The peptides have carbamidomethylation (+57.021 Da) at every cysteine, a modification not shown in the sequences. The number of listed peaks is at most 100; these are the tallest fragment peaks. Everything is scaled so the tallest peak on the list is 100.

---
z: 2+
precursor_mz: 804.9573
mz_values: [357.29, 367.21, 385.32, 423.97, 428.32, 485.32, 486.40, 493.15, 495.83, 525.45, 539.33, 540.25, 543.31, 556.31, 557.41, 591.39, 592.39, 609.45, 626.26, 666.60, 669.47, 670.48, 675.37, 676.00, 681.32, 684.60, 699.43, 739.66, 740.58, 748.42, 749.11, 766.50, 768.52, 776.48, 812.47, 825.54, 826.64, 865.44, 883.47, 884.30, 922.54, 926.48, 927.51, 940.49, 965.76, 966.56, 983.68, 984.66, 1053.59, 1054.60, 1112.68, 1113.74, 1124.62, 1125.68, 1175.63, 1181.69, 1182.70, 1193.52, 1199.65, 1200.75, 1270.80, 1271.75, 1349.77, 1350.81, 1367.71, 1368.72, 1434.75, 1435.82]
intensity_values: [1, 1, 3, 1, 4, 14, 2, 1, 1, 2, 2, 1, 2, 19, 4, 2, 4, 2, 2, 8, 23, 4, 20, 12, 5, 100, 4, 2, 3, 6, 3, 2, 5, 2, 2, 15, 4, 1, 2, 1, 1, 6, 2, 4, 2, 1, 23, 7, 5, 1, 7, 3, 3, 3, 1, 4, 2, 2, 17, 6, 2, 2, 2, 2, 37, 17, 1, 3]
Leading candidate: LKPASEGTGVIAGGPVR (secure, 99%)
Formula: C70H121N21O22
Calculated monoisotopic mass: 1607.8995 Da
Taxon: Bacillus subtilis
Neutral mass: 1607.900 Da
Peptide ends: one end was not made by the enzyme
Fragment ions:
* 428.32 = y4
* 485.32 = y5
* 486.40 = y5 M+1
* 556.31 = y6
* 557.41 = y6 M+1
* 626.26 = b6
* 669.47 = y7
* 670.48 = y7 M+1
* 675.37 = y15-H2O++
* 684.60 = y15++
* 748.42 = y16++
* 766.50 = b8-H2O
* 768.52 = y8
* 825.54 = y9
* 826.64 = y9 M+1
* 922.54 = b10-H2O
* 926.48 = y10
* 927.51 = y10 M+1
* 940.49 = b10
* 983.68 = y11
* 984.66 = y11 M+1
* 1053.59 = b11
* 1054.60 = b11 M+1
* 1112.68 = y12
* 1113.74 = y12 M+1
* 1124.62 = b12
* 1125.68 = b12 M+1
* 1199.65 = y13
* 1200.75 = y13 M+1
* 1349.77 = y15-H2O
* 1367.71 = y15
* 1368.72 = y15 M+1

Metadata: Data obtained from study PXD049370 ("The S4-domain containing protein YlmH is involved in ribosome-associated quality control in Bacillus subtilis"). Species of origin: Bacillus subtilis subsp. subtilis str. 168. Digestion protease: trypsin. Instrument | Q Exactive Plus. Fragments were measured at unit resolution, so match them within 0.5 m/z.